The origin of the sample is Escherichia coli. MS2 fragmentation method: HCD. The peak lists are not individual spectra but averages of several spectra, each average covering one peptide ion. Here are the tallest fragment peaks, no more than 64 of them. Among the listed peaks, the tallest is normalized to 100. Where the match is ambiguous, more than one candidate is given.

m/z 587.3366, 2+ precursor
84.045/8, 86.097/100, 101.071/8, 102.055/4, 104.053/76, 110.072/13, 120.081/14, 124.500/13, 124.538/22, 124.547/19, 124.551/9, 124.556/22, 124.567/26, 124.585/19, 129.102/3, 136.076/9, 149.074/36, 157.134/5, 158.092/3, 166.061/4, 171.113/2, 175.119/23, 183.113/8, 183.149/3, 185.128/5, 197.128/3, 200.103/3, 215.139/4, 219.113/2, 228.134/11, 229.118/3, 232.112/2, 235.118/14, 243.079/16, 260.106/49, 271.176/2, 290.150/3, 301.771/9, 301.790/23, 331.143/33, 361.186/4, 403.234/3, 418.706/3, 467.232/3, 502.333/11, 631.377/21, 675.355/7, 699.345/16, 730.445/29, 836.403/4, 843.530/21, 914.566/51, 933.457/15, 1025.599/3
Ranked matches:
- MQALVETLLR, confident
Intensity explained: 59%
Bond coverage: 6 of 9
Protein match: Sensor protein CreC (creC, P08401)
Annotation: [(175.119, "y1"), (502.333, "y4"), (631.377, "y5"), (730.445, "y6"), (843.530, "y7"), (914.566, "y8"), (260.106, "b2"), (331.143, "b3"), (158.092, "y1-NH3"), (271.176, "y2-NH3"), (1025.599, "y9-NH3"), (243.079, "b2-NH3"), (232.112, "a2"), (157.134, "AL-CO internal"), (185.128, "AL internal"), (197.128, "TL-H2O internal"), (200.103, "QA internal"), (215.139, "TL internal"), (229.118, "VE internal"), (84.045, "imm(E-H2O)"), (86.097, "imm(L/I)"), (101.071, "imm(Q)"), (102.055, "imm(E)"), (104.053, "imm(M)")]